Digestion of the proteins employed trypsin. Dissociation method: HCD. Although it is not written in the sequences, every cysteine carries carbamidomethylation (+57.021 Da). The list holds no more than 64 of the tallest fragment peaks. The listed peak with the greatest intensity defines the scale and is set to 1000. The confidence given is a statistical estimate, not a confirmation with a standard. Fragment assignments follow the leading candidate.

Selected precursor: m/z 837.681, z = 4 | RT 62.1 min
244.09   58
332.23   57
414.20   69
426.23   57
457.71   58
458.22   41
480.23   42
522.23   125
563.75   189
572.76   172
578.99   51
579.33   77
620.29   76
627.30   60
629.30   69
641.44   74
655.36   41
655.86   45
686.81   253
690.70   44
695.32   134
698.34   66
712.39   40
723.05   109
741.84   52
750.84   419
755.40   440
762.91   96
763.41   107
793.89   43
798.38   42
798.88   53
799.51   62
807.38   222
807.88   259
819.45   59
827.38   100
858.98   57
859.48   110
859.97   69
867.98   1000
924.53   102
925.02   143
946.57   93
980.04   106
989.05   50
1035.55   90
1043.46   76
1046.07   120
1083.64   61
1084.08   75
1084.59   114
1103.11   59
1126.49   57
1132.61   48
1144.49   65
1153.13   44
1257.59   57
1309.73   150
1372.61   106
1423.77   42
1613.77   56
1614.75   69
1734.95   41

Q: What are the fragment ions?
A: internal-DQ = 244.09, y3 = 332.23, b7(2+) = 414.20, internal-PLTN = 426.23, b8(2+) = 457.71, b4 = 480.23, b9(2+) = 522.23, b10-H2O(2+) = 563.75, b10(2+) = 572.76, y16(3+) = 578.99, y16(3+) iso1 = 579.33, b11-H2O(2+) = 620.29, b5 = 627.30, b11(2+) = 629.30, y6 = 641.44, y12(2+) = 655.36, y12(2+) iso1 = 655.86, b12(2+) = 686.81, b6 = 698.34, y13(2+) = 712.39, b13-H2O(2+) = 741.84, b13(2+) = 750.84, y14(2+) = 762.91, y14(2+) iso1 = 763.41, b14-H2O(2+) = 798.38, b14-H2O(2+) iso1 = 798.88, y8 = 799.51, b14(2+) = 807.38, b14(2+) iso1 = 807.88, y15(2+) = 819.45, b7 = 827.38, y16-H2O(2+) = 858.98, y16-H2O(2+) iso1 = 859.48, y16(2+) = 867.98, y17(2+) = 924.53, y9 = 946.57, y18-NH3(2+) = 980.04, b9 = 1043.46, y19(2+) = 1046.07, y10 = 1083.64, b10-H2O = 1126.49, b10 = 1144.49, y21(2+) = 1153.13, b11 = 1257.59, y12 = 1309.73, b12 = 1372.61, y13 = 1423.77, y16 = 1734.95

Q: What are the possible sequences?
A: GERHFAESETLDQLPLTNPEHFGTPVIGKK
Assignment confidence: 0.99

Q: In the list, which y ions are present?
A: y3, y6, y8, y9, y10, y12, y13, y14, y15, y16, y17, y19 and y21.

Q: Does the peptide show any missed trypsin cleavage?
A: Missed cleavage count: 2; located after R3 and K29.